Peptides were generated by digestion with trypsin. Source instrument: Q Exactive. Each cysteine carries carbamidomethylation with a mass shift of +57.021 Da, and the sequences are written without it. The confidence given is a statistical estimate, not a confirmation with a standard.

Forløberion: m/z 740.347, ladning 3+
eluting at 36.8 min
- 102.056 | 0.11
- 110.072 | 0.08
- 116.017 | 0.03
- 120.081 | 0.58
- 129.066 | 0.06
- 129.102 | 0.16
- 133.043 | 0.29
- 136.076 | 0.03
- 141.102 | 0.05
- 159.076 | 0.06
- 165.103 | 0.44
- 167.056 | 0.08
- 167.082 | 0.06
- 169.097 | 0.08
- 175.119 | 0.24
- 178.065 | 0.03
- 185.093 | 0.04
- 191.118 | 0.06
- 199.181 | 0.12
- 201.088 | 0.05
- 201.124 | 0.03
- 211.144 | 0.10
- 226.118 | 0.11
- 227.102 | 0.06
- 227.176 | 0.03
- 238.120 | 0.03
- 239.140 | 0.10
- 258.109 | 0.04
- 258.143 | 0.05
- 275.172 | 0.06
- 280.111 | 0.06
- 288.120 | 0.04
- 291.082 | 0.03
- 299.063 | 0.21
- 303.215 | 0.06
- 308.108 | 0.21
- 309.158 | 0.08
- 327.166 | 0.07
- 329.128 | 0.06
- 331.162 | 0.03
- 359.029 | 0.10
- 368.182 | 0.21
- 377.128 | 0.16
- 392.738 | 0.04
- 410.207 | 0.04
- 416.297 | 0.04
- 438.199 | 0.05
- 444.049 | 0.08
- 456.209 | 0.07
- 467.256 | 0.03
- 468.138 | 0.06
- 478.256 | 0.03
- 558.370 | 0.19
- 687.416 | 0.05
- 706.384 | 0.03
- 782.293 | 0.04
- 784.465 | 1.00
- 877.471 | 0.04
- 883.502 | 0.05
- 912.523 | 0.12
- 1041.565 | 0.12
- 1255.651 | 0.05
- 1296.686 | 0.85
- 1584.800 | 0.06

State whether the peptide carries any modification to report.
No, nothing to report.

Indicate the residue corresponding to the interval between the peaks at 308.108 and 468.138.
The distance between the peaks is 160.030, which fits the residue mass of cysteine (C) with carbamidomethylation, 160.031.

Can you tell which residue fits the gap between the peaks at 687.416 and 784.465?
The spacing of 97.049 matches proline (P), whose residue mass is 97.053.

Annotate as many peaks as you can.
175.119 y1 +R
303.215 y2 +K
416.297 y3 +L
558.370 y5 +AA
687.416 y6 +E
784.465 y7 +P
392.738 y7²⁺
912.523 y8 +Q
1041.565 y9 +E
1296.686 y12 +PSA
308.108 b2 +FC
468.138 b3 +C
280.111 a2
129.066 internal AG
141.102 internal PA-CO
159.076 internal GT
167.082 internal PS-H2O
169.097 internal PA
185.093 internal PS
201.088 internal AE
226.118 internal QP
227.102 internal EP
258.109 internal EQ
288.120 internal GTE
327.166 internal PAGT
329.128 internal CPA
456.209 internal PAGTE
102.056 imm(E)
120.081 imm(F)
133.043 imm(C(cam))

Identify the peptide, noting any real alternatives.
FCCPAGTEPSAEQPEAALKR [confident]

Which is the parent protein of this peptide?
Anaerobic ribonucleoside-triphosphate reductase activating protein (HMPREF9195_01643, A0AA87NR48, Treponema medium), residues 148 to 167.

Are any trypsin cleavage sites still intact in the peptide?
1, on the C-terminal side of K19.

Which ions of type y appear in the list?
y1, y2, y3, y5, y6, y7, y8, y9 and y12.

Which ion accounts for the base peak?
The peak at m/z 784.465 is the ion y7, which here means the last 7 residues (PEAALKR), charge 1+.